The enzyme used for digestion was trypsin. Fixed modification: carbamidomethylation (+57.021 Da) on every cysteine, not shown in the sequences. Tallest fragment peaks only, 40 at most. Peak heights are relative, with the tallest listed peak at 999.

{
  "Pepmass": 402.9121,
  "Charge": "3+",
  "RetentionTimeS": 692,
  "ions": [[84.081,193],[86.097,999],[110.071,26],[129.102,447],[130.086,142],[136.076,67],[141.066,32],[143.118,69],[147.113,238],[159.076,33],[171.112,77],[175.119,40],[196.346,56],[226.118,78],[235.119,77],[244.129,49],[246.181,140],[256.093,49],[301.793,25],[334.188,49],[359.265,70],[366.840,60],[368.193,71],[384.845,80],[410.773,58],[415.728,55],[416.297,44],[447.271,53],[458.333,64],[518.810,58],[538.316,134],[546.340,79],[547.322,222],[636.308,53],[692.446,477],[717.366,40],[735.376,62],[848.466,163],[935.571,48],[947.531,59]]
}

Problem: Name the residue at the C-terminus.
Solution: K, lysine.

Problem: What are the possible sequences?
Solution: LGTDKPHVLVK
Match probability: 99%
Close rivals: nothing close

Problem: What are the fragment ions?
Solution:
| m/z | ion |
|---|---|
| 86.10 | L/I immonium |
| 692.45 | y6 |
| 129.10 | y1-H2O |
| 147.11 | y1 |
| 547.32 | y10++ |
| 84.08 | K-NH3 immonium |
| 848.47 | b8 |
| 130.09 | y1-NH3 |
| 246.18 | y2 |
| 538.32 | y10-H2O++ |
| 546.34 | int PHVLV |
| 171.11 | b2 |
| 235.12 | int PH |
| 359.27 | y3 |
| 143.12 | a2 |
| 458.33 | y4 |
| 410.77 | y7++ |
| 518.81 | y9++ |
| 415.73 | b8-H2O++ |
| 447.27 | int PHVL |
| 244.13 | int DK |
| 334.19 | int PHV |
| 935.57 | y8 |
| 159.08 | int GT |
| 141.07 | int GT-H2O |
| 110.07 | H immonium |